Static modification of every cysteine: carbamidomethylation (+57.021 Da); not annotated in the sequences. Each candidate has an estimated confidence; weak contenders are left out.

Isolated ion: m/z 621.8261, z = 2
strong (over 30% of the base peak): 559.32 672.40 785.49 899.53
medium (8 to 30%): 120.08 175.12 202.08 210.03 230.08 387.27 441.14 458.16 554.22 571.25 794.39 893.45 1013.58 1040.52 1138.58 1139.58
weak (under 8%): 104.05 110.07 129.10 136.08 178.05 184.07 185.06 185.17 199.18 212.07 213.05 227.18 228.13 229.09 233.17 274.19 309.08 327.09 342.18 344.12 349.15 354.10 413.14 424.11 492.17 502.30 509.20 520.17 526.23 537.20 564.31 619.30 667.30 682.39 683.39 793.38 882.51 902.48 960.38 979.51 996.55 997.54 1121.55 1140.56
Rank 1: NDNNLLGDLVR
Chance of being right: 99%
Other contenders: n/a
Matched intensity: 67%
Organism: Acanthamoeba castellanii
Observed mass: 1241.638 Da
Termini: one end was not made by the enzyme
Stretches of unproven order: N1-D2
Assigned peaks: 175.12 [y1] | 274.19 [y2] | 387.27 [y3] | 502.30 [y4] | 559.32 [y5] | 672.40 [y6] | 785.49 [y7] | 899.53 [y8] | 1013.58 [y9] | 230.08 [b2] | 344.12 [b3] | 458.16 [b4] | 571.25 [b5] | 882.51 [y8-NH3] | 996.55 [y9-NH3] | 212.07 [b2-H2O] | 213.05 [b2-NH3] | 327.09 [b3-NH3] | 441.14 [b4-NH3] | 554.22 [b5-NH3] | 667.30 [b6-NH3] | 202.08 [a2] | 199.18 [int(LL-CO)] | 227.18 [int(LL)] | 228.13 [int(NL)] | 229.09 [int(NN)] | 342.18 [int(NNL)]

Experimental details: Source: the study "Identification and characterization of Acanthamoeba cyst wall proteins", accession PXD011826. The biological material was derived from Acanthamoeba castellanii str. Neff. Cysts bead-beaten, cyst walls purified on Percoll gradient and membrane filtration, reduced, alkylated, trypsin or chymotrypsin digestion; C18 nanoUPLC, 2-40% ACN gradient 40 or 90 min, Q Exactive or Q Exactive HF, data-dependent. Conditions of this sample: strain: Neff; material: purified mature cyst walls. The protein sample was treated with trypsin for digestion.